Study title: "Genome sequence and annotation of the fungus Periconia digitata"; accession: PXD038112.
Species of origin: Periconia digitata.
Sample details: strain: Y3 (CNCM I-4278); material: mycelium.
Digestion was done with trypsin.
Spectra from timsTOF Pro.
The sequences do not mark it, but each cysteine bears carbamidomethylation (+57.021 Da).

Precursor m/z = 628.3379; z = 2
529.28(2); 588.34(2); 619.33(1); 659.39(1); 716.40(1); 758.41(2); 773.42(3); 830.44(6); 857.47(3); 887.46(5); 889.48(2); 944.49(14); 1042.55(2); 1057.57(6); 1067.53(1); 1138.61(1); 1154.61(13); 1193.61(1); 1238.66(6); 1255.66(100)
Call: TPLGGGGGAASAALR, 99%
Modifications: none
Chemical formula: C52H90N18O18
Calculated monoisotopic mass: 1254.6680 Da
Mass error: -5.4 ppm
Explained intensity: 89%
Bonds covered: 9 of 14
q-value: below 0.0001
Neutral mass: 1254.661 Da
Order not shown by the fragments: A10-R15
Fragment ions:
529.28 y13^2+
588.34 y6
619.33 precursor-H2O^2+
659.39 y7
716.40 y8
773.42 y9
830.44 y10
887.46 y11
944.49 y12
1057.57 y13
1154.61 y14
1255.66 precursor